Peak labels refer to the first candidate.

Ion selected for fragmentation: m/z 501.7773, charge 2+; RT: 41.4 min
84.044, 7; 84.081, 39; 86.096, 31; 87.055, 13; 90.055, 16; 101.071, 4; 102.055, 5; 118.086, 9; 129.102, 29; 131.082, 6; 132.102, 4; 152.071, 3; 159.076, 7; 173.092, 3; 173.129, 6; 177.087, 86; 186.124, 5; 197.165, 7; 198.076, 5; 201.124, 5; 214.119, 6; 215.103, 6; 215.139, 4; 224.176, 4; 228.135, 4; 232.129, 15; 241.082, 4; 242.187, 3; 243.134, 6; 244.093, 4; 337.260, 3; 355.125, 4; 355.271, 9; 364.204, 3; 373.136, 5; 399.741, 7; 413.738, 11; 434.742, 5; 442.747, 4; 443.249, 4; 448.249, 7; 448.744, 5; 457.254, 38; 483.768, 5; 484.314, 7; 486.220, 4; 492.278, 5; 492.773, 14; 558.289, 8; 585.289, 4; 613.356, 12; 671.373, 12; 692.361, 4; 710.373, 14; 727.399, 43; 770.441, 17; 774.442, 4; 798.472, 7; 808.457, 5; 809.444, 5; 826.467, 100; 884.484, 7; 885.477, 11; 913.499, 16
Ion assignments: 90.055 (y1), 177.087 (y2), 242.187 (b2), 355.271 (b3), 484.314 (b4), 613.356 (b5), 727.399 (b6), 364.204 (b6^2), 826.467 (b7), 413.738 (b7^2), 913.499 (b8), 457.254 (b8^2), 159.076 (y2-H2O), 224.176 (b2-H2O), 337.260 (b3-H2O), 710.373 (b6-NH3), 808.457 (b7-H2O), 809.444 (b7-NH3), 448.249 (b8-H2O^2), 448.744 (b8-NH3^2), 798.472 (a7), 492.773 (prec-H2O^2), 186.124 (internal NV-CO), 214.119 (internal NV), 215.139 (internal LE-CO), 243.134 (internal LE), 244.093 (internal EN), 355.125 (internal EEN-H2O), 373.136 (internal EEN), 486.220 (internal LEEN), 84.044 (imm. E-H2O), 84.081 (imm. K-NH3), 86.096 (imm. L/I), 87.055 (imm. N), 102.055 (imm. E)
Proposed sequence: KLLEENVSA, 99%
Modifications: none
Elemental formula: C43H75N11O16
Theoretical neutral mass: 1001.5393 Da
Explained intensity: 73%
Backbone bonds with an ion: 7 of 8
From protein: Structural maintenance of chromosomes protein 4 (SMC4, Q9NTJ3)
Protein positions: 857-865
Measured neutral mass: 1001.540 Da
Order taken from the database: K1-L2

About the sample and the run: Origin (species): Homo sapiens. Sample details: run type: fraction series; strain: SK-N-MC expressing HLA-A*02:01; material: cells; health: Ewing sarcoma; treatment: interferon gamma; dose: 100 IU/mL; time: 24 h; extract: HLA class I peptides (bb7.2 immunoprecipitation); fraction: 4. The workflow contained no protease digestion step. The instrument was Orbitrap Fusion, and the fragmentation method was HCD.